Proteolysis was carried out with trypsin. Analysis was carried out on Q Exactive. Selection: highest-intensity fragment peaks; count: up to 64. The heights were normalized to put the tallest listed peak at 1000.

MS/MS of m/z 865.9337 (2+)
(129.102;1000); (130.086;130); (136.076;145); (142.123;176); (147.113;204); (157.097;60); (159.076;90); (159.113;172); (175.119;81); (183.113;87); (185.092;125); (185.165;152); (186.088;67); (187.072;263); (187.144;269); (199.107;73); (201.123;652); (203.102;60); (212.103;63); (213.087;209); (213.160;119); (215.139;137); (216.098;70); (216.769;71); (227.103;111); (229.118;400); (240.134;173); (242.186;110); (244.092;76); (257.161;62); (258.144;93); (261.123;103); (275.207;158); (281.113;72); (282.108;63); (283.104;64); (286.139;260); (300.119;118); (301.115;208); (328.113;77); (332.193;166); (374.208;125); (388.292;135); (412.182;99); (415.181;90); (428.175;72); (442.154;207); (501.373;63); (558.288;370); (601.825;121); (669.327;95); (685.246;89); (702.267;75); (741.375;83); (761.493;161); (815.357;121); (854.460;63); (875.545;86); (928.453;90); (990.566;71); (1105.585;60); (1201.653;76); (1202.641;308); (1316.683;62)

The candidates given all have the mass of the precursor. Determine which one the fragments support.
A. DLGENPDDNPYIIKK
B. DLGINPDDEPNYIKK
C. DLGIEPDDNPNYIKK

Select A (DLGENPDDNPYIIKK).

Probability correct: 0.99
Ion assignments: 129.102 (y1-H2O) | 130.086 (y1-NH3) | 136.076 (immonium Y) | 147.113 (y1) | 201.123 (a2) | 229.118 (b2) | 258.144 (a3) | 275.207 (y2) | 283.104 (internal-GEN-H2O) | 286.139 (b3) | 301.115 (internal-GEN) | 328.113 (internal-PDD) | 374.208 (internal-PYI) | 388.292 (y3) | 415.181 (b4) | 442.154 (internal-NPDD) | 501.373 (y4) | 601.825 (y10²⁺) | 761.493 (y6) | 990.566 (y8) | 1105.585 (y9) | 1202.641 (y10) | 1316.683 (y11)